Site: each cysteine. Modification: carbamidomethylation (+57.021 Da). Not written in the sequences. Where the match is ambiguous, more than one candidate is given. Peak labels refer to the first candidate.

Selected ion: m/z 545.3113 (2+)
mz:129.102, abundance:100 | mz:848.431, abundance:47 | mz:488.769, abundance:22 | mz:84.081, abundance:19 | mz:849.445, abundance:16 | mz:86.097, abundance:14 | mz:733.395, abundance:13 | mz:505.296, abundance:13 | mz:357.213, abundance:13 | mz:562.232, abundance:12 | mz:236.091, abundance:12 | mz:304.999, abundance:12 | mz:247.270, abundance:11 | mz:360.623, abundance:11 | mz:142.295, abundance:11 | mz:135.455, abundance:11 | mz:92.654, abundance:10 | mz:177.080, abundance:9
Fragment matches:
Imm-K-NH3 84.081
Imm-L/I 86.097
y1-H2O 129.102
b3 357.213
y8^2+ 488.769
y4 505.296
y6 733.395
y7 848.431
Best candidate: IKDIDEKTK
Estimated confidence: almost certain
Could also be: none found
PTMs: none
Formula: C47H84N12O17
Theoretical neutral mass: 1088.6077 Da
Share of listed intensity explained: 68%
Cleavages seen: 4 of 8
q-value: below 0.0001
Protein: 2,3,4,5-tetrahydropyridine-2,6-dicarboxylate N-acetyltransferase (dapH, A0ABM5LW00)
Order not shown by the fragments: I4-D5, E6-K9

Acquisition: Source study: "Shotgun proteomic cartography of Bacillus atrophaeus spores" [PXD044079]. The sample derives from Bacillus atrophaeus ATCC 9372. Sample conditions: strain: ATCC 9372; material: spores; extract: SDS-PAGE single band, trypsin digest. Digestion: trypsin. Data acquired on Q Exactive HF.